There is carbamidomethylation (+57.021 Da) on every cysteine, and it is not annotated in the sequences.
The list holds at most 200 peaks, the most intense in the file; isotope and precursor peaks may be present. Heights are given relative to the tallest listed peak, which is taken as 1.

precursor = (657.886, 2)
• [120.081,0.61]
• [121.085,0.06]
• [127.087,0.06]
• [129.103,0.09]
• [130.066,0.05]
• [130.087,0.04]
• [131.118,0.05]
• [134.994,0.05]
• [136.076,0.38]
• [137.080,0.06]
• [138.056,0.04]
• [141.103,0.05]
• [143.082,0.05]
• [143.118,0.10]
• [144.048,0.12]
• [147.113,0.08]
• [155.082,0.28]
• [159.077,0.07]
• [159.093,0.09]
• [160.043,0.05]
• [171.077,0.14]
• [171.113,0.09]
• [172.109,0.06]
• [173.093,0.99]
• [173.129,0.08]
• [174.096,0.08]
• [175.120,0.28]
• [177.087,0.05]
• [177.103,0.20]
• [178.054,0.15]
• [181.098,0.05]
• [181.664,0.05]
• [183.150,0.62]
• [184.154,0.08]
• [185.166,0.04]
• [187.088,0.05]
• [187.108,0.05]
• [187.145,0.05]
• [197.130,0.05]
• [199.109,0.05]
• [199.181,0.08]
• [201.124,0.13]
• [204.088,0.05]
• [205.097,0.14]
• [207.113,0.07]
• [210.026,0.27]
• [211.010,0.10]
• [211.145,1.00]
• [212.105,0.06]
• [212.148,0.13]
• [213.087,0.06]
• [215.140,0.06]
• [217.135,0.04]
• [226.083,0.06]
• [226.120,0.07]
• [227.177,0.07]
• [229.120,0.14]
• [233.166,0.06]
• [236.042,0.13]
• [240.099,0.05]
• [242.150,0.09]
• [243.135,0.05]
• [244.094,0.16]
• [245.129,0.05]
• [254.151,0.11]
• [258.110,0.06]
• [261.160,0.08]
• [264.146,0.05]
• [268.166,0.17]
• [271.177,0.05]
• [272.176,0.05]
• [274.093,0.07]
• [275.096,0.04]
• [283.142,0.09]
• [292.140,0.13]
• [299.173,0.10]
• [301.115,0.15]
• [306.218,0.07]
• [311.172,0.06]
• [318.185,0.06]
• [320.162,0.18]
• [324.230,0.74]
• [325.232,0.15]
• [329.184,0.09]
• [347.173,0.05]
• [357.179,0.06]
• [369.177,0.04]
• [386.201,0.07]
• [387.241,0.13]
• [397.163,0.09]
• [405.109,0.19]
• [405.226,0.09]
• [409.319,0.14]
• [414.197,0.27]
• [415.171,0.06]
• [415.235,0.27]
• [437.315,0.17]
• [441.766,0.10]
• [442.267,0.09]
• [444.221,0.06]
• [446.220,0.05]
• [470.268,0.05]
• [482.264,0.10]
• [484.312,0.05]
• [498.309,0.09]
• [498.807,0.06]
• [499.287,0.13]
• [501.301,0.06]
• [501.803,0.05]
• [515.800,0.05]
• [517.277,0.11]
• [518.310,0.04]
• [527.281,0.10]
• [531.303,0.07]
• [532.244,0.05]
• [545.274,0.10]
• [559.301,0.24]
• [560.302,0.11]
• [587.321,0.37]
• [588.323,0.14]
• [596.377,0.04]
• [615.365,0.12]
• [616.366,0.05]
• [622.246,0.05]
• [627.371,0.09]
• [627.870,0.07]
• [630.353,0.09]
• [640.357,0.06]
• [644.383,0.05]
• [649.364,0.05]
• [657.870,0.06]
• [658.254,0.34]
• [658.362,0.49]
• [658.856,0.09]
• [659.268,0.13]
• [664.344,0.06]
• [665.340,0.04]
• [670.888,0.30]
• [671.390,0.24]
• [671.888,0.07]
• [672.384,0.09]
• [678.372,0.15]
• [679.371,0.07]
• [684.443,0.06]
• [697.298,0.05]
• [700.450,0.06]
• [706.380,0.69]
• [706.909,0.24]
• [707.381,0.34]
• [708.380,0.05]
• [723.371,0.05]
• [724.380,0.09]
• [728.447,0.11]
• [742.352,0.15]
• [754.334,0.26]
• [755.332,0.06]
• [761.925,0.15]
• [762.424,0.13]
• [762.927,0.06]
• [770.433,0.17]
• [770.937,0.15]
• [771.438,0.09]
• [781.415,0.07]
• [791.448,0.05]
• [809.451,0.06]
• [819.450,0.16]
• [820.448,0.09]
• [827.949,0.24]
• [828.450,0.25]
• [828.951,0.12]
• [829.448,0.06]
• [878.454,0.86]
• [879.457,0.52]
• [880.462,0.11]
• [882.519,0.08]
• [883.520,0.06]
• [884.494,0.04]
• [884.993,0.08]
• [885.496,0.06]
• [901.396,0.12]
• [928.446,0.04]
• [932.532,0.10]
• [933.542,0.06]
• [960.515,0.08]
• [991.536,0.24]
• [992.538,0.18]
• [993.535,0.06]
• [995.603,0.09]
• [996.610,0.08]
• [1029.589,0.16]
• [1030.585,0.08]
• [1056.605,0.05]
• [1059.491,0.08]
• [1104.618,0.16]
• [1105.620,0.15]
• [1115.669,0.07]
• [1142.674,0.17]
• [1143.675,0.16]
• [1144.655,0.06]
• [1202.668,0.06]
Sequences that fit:
1. LPLLPGHPGLFPG, probability 0.99
Chemical formula: C65H99N15O14 | Explained intensity: 41% | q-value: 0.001 | Precursor neutral mass: 1313.757 Da | Specificity: one end was not made by the enzyme | Order not fixed by the main ion series: L1-P2, P5-G6, P8-G9, P12-G13
Explained peaks: b2 (211.145), y2 (173.093), y9 (878.454), b3 (324.230), a2 (183.150), immonium F (120.081), y9 isotope (879.457), y6 (587.321), y2-H2O (155.082), y4-H2O (415.235), internal PGHPGL (559.301), y10 (991.536), y3 (320.162), y10 isotope (992.538), b4 (437.315), b11 (1142.674), internal LPG (268.166), b11 isotope (1143.675), y11 (1104.618), b3 isotope (325.232), y11 isotope (1105.620), a4 (409.319), y6 isotope (588.323), internal PGH (292.140), b2 isotope (212.148), internal PLLPGH (615.365), b7 (728.447), y9 2nd isotope (880.462), internal PGHPGL isotope (560.302), b9^2+ (441.766), b9^2+ isotope (442.267), b10 (995.603), internal LPGH (405.226), y7 (724.380), b10^2+ (498.309), b9 (882.519), y2 isotope (174.096), a2 isotope (184.154), b10 isotope (996.610), b3-H2O (306.218), b10^2+ isotope (498.807), b9 isotope (883.520), immonium F isotope (121.085), internal GLF (318.185), y10 2nd isotope (993.535), a7 (700.450), internal PLLPGH isotope (616.366), parent-NH3^2+ (649.364)

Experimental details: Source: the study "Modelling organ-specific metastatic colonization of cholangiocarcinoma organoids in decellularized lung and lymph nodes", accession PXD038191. Material from Homo sapiens was analysed. Conditions of this sample: material: decellularized lung tissue. The protease used was trypsin. Data were collected with HCD fragmentation on Orbitrap Fusion Lumos.